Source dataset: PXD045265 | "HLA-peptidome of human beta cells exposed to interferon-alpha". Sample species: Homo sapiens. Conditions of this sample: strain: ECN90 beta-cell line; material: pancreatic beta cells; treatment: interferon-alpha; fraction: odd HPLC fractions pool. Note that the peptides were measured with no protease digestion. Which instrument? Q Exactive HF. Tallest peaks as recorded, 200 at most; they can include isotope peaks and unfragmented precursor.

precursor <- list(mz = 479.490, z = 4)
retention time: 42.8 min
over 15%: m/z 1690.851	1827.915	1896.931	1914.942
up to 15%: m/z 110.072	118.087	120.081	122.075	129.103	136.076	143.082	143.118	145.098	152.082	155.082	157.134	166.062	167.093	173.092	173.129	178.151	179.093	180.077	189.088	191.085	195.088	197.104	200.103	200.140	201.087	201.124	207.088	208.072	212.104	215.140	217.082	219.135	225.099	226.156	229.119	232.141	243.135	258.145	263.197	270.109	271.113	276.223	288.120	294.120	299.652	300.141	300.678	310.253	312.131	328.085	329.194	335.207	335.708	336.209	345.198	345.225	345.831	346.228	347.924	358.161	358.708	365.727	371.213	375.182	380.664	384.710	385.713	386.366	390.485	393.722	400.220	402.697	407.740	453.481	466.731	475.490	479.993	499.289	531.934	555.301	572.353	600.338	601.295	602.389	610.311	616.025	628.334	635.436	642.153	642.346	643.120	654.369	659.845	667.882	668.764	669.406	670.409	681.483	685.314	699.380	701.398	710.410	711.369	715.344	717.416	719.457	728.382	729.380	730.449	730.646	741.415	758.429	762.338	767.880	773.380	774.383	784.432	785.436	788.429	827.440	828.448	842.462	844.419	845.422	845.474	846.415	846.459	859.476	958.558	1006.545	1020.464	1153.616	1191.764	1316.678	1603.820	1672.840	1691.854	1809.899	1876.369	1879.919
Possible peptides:
1. SHSMRYFFTSVSRPGR | 0.99
Intensity explained: 69% | Backbone bonds with an ion: 10 of 15 | Protein's organism: Homo sapiens
Ion assignments:
mz,ion
110.072,imm H
120.081,imm F
136.076,imm Y
155.082,internal PG
189.088,internal TS
197.104,a2
207.088,b2-H2O
225.099,b2
232.141,y2
294.120,b3-H2O
300.141,b5++
312.131,b3
329.194,y3
375.182,internal SMR
555.301,y5-NH3
654.369,y6-NH3
728.382,y12-NH3++
758.429,y7
762.338,b6
859.476,y8
1006.545,y9
1153.616,y10
1316.678,y11
1603.820,y13
1672.840,y14-H2O
1690.851,y14
1691.854,y14 13C
1809.899,y15-H2O
1827.915,y15
1914.942,prec
Likely interfering peptide: IEDGKVVTV, charge 2, m/z 480.27; its peaks: y1 118.087, y2 219.135, b2 243.135, b3 358.161, y6 602.389, b6 642.346, y7 717.416, b7 741.415, b8 842.462, y8 846.459